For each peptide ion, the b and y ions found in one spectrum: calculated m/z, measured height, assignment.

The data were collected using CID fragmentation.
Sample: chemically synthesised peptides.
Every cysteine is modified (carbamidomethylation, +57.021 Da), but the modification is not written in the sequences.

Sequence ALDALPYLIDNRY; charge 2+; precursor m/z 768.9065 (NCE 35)
300.1554 = 100 (b3)
371.1925 = 180 (b4)
452.2252 = 40 (y3)
484.2766 = 280 (b5)
527.2719 = 30 (y8++)
567.2521 = 140 (y4)
581.3293 = 10 (b6)
583.8138 = 30 (y9++)
678.3695 = 150 (b12++)
680.3362 = 100 (y5)
744.3926 = 30 (b7)
793.4203 = 50 (y6)
857.4767 = 70 (b8)
956.4836 = 20 (y7)
970.5608 = 80 (b9)
1053.5364 = 1000 (y8)
1085.5878 = 20 (b10)
1166.6205 = 50 (y9)
1237.6576 = 10 (y10)
1352.6844 = 10 (y11)

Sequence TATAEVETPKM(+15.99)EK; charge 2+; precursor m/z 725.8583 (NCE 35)
274.1397 = 56 (b3)
276.1554 = 22 (y2)
345.1768 = 33 (b4)
423.1908 = 133 (y3)
439.7180 = 44 (y7++)
474.2195 = 133 (b5)
489.2522 = 56 (y8++)
551.2858 = 56 (y4)
553.7736 = 78 (y9++)
573.2878 = 122 (b6)
589.2921 = 289 (y10++)
639.8159 = 1000 (y11++)
648.3385 = 878 (y5)
652.8055 = 22 (b12++)
675.3345 = 111 (y12++)
702.3304 = 133 (b7)
749.3862 = 656 (y6)
803.3781 = 133 (b8)
878.4288 = 889 (y7)
977.4972 = 778 (y8)
1028.5259 = 33 (b10)
1106.5398 = 333 (y9)
1175.5613 = 56 (b11)
1177.5769 = 144 (y10)
1278.6246 = 78 (y11)
1304.6039 = 111 (b12)

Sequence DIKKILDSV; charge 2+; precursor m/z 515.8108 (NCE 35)
205.1183 = 70 (y2)
229.1183 = 50 (b2)
320.1452 = 30 (y3)
356.2418 = 20 (b6++)
401.7553 = 200 (y7++)
413.7553 = 70 (b7++)
433.2293 = 20 (y4)
457.2713 = 40 (b8++)
458.2973 = 1000 (y8++)
485.3082 = 20 (b4)
546.3134 = 20 (y5)
598.3923 = 90 (b5)
674.4083 = 180 (y6)
711.4763 = 110 (b6)
802.5033 = 230 (y7)
826.5033 = 70 (b7)
913.5353 = 10 (b8)

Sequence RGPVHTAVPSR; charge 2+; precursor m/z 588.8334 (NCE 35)
175.1190 = 107 (y1)
315.6821 = 71 (y6++)
324.6824 = 71 (b6++)
359.2037 = 286 (y3)
360.2010 = 107 (b7++)
384.2116 = 36 (y7++)
410.2510 = 179 (b4)
458.2722 = 71 (y4)
482.2722 = 71 (y9++)
501.7776 = 107 (b10++)
510.7829 = 250 (y10++)
529.3093 = 179 (y5)
547.3099 = 107 (b5)
630.3569 = 179 (y6)
648.3576 = 36 (b6)
719.3947 = 143 (b7)
767.4158 = 143 (y7)
818.4631 = 1000 (b8)
963.5370 = 357 (y9)
1002.5479 = 286 (b10)
1020.5585 = 607 (y10)

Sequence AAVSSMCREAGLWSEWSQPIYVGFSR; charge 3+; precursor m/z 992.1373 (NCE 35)
409.2194 = 10 (y3)
432.1967 = 10 (b8++)
466.2408 = 220 (y4)
469.7584 = 40 (y8++)
560.7473 = 20 (b11++)
565.3093 = 160 (y5)
617.2894 = 50 (b12++)
670.3433 = 60 (y11++)
707.2851 = 20 (b7)
710.3290 = 60 (b13++)
728.3726 = 220 (y6)
734.8646 = 30 (y12++)
753.8450 = 40 (b14++)
778.3806 = 50 (y13++)
818.3663 = 110 (b15++)
841.4567 = 30 (y7)
863.3862 = 50 (b8)
871.4203 = 140 (y14++)
911.4060 = 210 (b16++)
927.9623 = 20 (y15++)
938.5094 = 1000 (y8)
954.9220 = 250 (b17++)
956.4730 = 150 (y16++)
1018.9513 = 330 (b18++)
1056.5129 = 20 (y18++)
1063.4659 = 130 (b10)
1066.5680 = 240 (y9)
1067.4777 = 160 (b19++)
1120.4874 = 50 (b11)
1124.0197 = 190 (b20++)
1134.5635 = 30 (y19++)
1153.6000 = 250 (y10)
1205.5514 = 170 (b21++)
1214.5787 = 40 (y20++)
1233.5714 = 310 (b12)
1255.0856 = 370 (b22++)
1280.0990 = 20 (y21++)
1283.5963 = 50 (b23++)
1323.6150 = 30 (y22++)
1339.6793 = 120 (y11)
1357.1305 = 120 (b24++)
1367.1311 = 30 (y23++)
1400.6465 = 30 (b25++)
1416.6653 = 10 (y24++)
1419.6508 = 160 (b13)
1468.7219 = 20 (y12)
1506.6827 = 20 (b14)
1555.7540 = 50 (y13)
1635.7253 = 50 (b15)
1741.8333 = 20 (y14)
1821.8047 = 10 (b16)
1908.8367 = 10 (b17)

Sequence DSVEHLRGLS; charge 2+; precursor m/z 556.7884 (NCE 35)
203.0663 = 50 (b2)
219.1339 = 10 (y2)
276.1554 = 10 (y3)
284.6217 = 240 (b5++)
302.1347 = 50 (b3)
341.7034 = 300 (y6++)
406.2247 = 130 (y7++)
431.1772 = 70 (b4)
432.2565 = 480 (y4)
447.7250 = 460 (b8++)
455.7589 = 200 (y8++)
499.2749 = 600 (y9++)
504.2671 = 870 (b9++)
545.3406 = 470 (y5)
568.2361 = 200 (b5)
681.3203 = 190 (b6)
682.3995 = 1000 (y6)
811.4421 = 610 (y7)
837.4213 = 90 (b7)
894.4428 = 80 (b8)
910.5105 = 70 (y8)
1007.5269 = 20 (b9)

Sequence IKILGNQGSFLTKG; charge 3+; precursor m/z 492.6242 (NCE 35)
204.1343 = 151 (y2)
209.6366 = 30 (y4++)
234.6808 = 30 (b4++)
242.1863 = 242 (b2)
283.1708 = 273 (y5++)
305.1819 = 439 (y3)
320.2130 = 45 (b6++)
326.6869 = 76 (y6++)
355.2704 = 273 (b3)
384.2423 = 500 (b7++)
412.7531 = 182 (b8++)
418.2660 = 818 (y4)
419.2269 = 515 (y8++)
456.2691 = 576 (b9++)
468.3544 = 1000 (b4)
476.2484 = 197 (y9++)
504.7591 = 424 (y10++)
525.3759 = 91 (b5)
529.8033 = 258 (b10++)
561.3011 = 273 (y11++)
565.3344 = 667 (y5)
586.3453 = 318 (b11++)
617.8431 = 545 (y12++)
636.8691 = 212 (b12++)
639.4188 = 182 (b6)
652.3665 = 409 (y6)
681.8906 = 227 (y13++)
700.9166 = 182 (b13++)
709.3879 = 788 (y7)
767.4774 = 91 (b7)
824.4988 = 76 (b8)
837.4465 = 61 (y8)
911.5309 = 106 (b9)
1008.5109 = 15 (y10)
1058.5994 = 45 (b10)

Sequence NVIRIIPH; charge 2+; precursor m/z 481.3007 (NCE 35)
156.0768 = 80 (y1)
214.1186 = 40 (b2)
253.1295 = 400 (y2)
298.6976 = 20 (b5++)
327.2027 = 10 (b3)
355.2396 = 30 (b6++)
366.2136 = 20 (y3)
374.7451 = 30 (y6++)
403.7660 = 80 (b7++)
424.2793 = 20 (y7++)
596.3879 = 80 (b5)
635.3987 = 40 (y5)
709.4719 = 1000 (b6)
748.4828 = 150 (y6)
806.5247 = 50 (b7)

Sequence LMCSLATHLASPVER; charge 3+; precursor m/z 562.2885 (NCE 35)
245.1318 = 91 (b2)
250.6450 = 11 (y4++)
294.1610 = 11 (y5++)
405.1625 = 57 (b3)
454.7511 = 23 (y8++)
457.7148 = 34 (b8++)
492.1945 = 11 (b4)
500.2827 = 91 (y4)
505.2749 = 45 (y9++)
514.2568 = 57 (b9++)
540.7935 = 102 (y10++)
549.7754 = 23 (b10++)
587.3148 = 102 (y5)
593.2914 = 34 (b11++)
597.3355 = 57 (y11++)
605.2786 = 23 (b5)
640.8515 = 193 (y12++)
641.8177 = 170 (b12++)
658.3519 = 80 (y6)
720.8668 = 1000 (y13++)
755.8733 = 11 (b14++)
771.4359 = 23 (y7)
777.3633 = 11 (b7)
786.3871 = 193 (y14++)
914.4222 = 11 (b8)

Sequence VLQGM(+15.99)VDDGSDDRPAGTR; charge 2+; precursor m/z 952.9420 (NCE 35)
333.1881 = 20 (y3)
341.2183 = 40 (b3)
398.2398 = 30 (b4)
404.2252 = 10 (y4)
501.2780 = 290 (y5)
516.2469 = 180 (y10++)
545.2752 = 60 (b5)
573.7603 = 170 (y11++)
631.2738 = 20 (y12++)
644.3436 = 110 (b6)
657.3791 = 520 (y6)
680.8080 = 20 (y13++)
751.3330 = 30 (b14++)
754.3257 = 90 (y14++)
759.3705 = 160 (b7)
772.4060 = 590 (y7)
782.8364 = 50 (y15++)
786.8516 = 10 (b15++)
815.3623 = 20 (b16++)
846.8657 = 160 (y16++)
865.8862 = 10 (b17++)
874.3975 = 380 (b8)
887.4330 = 60 (y8)
903.4078 = 90 (y17++)
931.4189 = 50 (b9)
1018.4510 = 20 (b10)
1031.4865 = 1000 (y10)
1133.4779 = 260 (b11)
1146.5134 = 310 (y11)
1248.5049 = 180 (b12)
1261.5404 = 20 (y12)
1404.6060 = 70 (b13)

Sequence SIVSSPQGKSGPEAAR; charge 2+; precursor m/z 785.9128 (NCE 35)
246.1561 = 20 (y2)
300.1918 = 40 (b3)
317.1932 = 60 (y3)
387.2238 = 20 (b4)
408.2221 = 10 (y8++)
474.2558 = 20 (b5)
486.2614 = 10 (b10++)
500.7621 = 20 (y10++)
543.2885 = 70 (y5)
549.2885 = 540 (y11++)
563.2986 = 30 (b12++)
571.3086 = 20 (b6)
592.8046 = 250 (y12++)
600.3100 = 270 (y6)
627.8199 = 50 (b13++)
636.3206 = 390 (y13++)
663.3384 = 20 (b14++)
685.8548 = 680 (y14++)
687.3420 = 520 (y7)
698.8570 = 30 (b15++)
699.3672 = 10 (b7)
742.3968 = 60 (y15++)
756.3887 = 50 (b8)
815.4370 = 80 (y8)
872.4584 = 290 (y9)
884.4836 = 40 (b9)
971.5156 = 90 (b10)
1000.5170 = 50 (y10)
1028.5371 = 30 (b11)
1097.5698 = 1000 (y11)
1125.5898 = 10 (b12)
1184.6018 = 170 (y12)
1254.6324 = 100 (b13)
1271.6339 = 240 (y13)
1325.6696 = 30 (b14)
1370.7023 = 50 (y14)
1396.7067 = 50 (b15)

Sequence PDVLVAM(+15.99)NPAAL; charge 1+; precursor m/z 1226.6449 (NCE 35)
371.2289 = 20 (y4)
425.2395 = 30 (b4)
485.2718 = 30 (y5)
524.3079 = 60 (b5)
595.3450 = 50 (b6)
632.3073 = 60 (y6)
703.3444 = 110 (y7)
742.3804 = 200 (b7)
802.4128 = 50 (y8)
856.4233 = 520 (b8)
915.4968 = 50 (y9)
953.4761 = 60 (b9)
1014.5652 = 90 (y10)
1024.5132 = 190 (b10)
1095.5503 = 1000 (b11)

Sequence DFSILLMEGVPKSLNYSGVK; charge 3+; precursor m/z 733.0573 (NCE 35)
263.1026 = 57 (b2)
350.1347 = 38 (b3)
463.2187 = 57 (b4)
498.2797 = 38 (y9++)
546.8060 = 623 (y10++)
553.2980 = 38 (y5)
576.3028 = 94 (b5)
596.3402 = 453 (y11++)
624.8510 = 226 (y12++)
665.8574 = 38 (b12++)
667.3409 = 57 (y6)
689.3868 = 377 (b6)
709.3734 = 264 (b13++)
754.8925 = 472 (y14++)
765.9155 = 76 (b14++)
780.4250 = 38 (y7)
811.4346 = 547 (y15++)
820.4274 = 57 (b7)
822.9369 = 38 (b15++)
867.9766 = 1000 (y16++)
924.5186 = 245 (y17++)
949.4699 = 76 (b8)
968.0346 = 868 (y18++)
976.4953 = 38 (b18++)
1006.4914 = 113 (b9)
1105.5598 = 113 (b10)

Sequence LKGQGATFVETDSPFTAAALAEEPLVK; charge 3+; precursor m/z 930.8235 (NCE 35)
328.6899 = 10 (b7++)
359.2653 = 20 (y3)
427.2664 = 10 (b4)
456.3181 = 450 (y4)
555.3250 = 30 (b6)
556.3215 = 20 (y11++)
585.3607 = 260 (y5)
606.8453 = 10 (y12++)
624.3170 = 10 (b12++)
656.3726 = 30 (b7)
680.3796 = 10 (y13++)
714.4033 = 650 (y6)
716.3594 = 60 (b14++)
728.9059 = 70 (y14++)
772.4219 = 30 (y15++)
785.4404 = 1000 (y7)
803.4410 = 40 (b8)
829.9354 = 30 (y16++)
840.4174 = 40 (b16++)
875.9360 = 110 (b17++)
880.4593 = 70 (y17++)
898.5244 = 510 (y8)
902.5094 = 260 (b9)
911.4545 = 180 (b18++)
946.9731 = 110 (b19++)
969.5615 = 340 (y9)
994.5148 = 280 (y19++)
1003.5151 = 430 (b20++)
1031.5520 = 150 (b10)
1039.0337 = 360 (b21++)
1040.5986 = 320 (y10)
1068.0490 = 40 (y20++)
1103.5549 = 230 (b22++)
1111.6357 = 90 (y11)
1118.5729 = 30 (y21++)
1132.5997 = 30 (b11)
1154.0914 = 20 (y22++)
1168.0763 = 670 (b23++)
1212.6835 = 70 (y12)
1216.6027 = 20 (b24++)
1247.6266 = 50 (b12)
1273.1447 = 80 (b25++)
1275.1421 = 30 (y25++)
1322.6788 = 490 (b26++)
1334.6587 = 70 (b13)
1339.1896 = 10 (y26++)
1359.7518 = 20 (y13)
1456.8046 = 20 (y14)